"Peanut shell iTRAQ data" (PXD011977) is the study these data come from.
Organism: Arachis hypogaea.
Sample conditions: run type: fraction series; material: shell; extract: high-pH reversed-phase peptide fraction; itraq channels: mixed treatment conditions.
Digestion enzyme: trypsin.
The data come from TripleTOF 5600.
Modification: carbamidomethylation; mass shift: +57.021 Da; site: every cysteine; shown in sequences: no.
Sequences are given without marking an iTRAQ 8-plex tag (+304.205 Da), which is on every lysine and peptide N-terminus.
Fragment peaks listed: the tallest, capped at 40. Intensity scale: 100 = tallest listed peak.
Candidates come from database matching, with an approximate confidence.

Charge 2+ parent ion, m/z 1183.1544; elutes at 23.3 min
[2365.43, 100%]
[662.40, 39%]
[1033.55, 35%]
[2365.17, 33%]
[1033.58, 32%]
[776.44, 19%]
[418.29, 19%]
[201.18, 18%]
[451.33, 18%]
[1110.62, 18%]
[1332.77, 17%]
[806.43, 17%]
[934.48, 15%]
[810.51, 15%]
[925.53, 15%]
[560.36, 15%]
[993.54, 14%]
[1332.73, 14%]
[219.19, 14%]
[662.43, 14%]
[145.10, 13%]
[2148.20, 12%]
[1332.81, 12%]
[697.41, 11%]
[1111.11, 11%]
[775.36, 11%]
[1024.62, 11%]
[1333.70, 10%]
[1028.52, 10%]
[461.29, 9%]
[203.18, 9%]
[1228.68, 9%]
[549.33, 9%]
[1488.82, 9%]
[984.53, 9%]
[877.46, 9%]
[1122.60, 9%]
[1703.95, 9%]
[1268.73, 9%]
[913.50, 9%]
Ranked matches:
1. LMGEAAGVPIEPESQTK 0.99
PTMs: only the fixed ones; Chemical formula: C89[13C]14H173N25[15N]2O33S; Monoisotopic mass: 2364.2820 Da; Precursor error: +5.2 ppm; Share of listed intensity explained: 23%; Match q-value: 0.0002; Precursor neutral mass: 2364.294 Da
Identified fragments:
[2365.43, 100%] [?]
[662.40, 39%] [?]
[1033.55, 35%] [?]
[2365.17, 33%] [?]
[1033.58, 32%] [b(8)]
[776.44, 19%] [?]
[418.29, 19%] [b(1)]
[201.18, 18%] [?]
[451.33, 18%] [y(1)]
[1110.62, 18%] [?]
[1332.77, 17%] [?]
[806.43, 17%] [b(5)]
[934.48, 15%] [b(7)]
[810.51, 15%] [?]
[925.53, 15%] [?]
[560.36, 15%] [?]
[993.54, 14%] [y(6)]
[1332.73, 14%] [y(9)]
[219.19, 14%] [?]
[662.43, 14%] [?]
[145.10, 13%] [?]
[2148.20, 12%] [?]
[1332.81, 12%] [?]
[697.41, 11%] [?]
[1111.11, 11%] [?]
[775.36, 11%] [?]
[1024.62, 11%] [?]
[1333.70, 10%] [?]
[1028.52, 10%] [?]
[461.29, 9%] [?]
[203.18, 9%] [?]
[1228.68, 9%] [?]
[549.33, 9%] [b(2)]
[1488.82, 9%] [y(11)]
[984.53, 9%] [?]
[877.46, 9%] [?]
[1122.60, 9%] [y(7)]
[1703.95, 9%] [?]
[1268.73, 9%] [?]
[913.50, 9%] [?]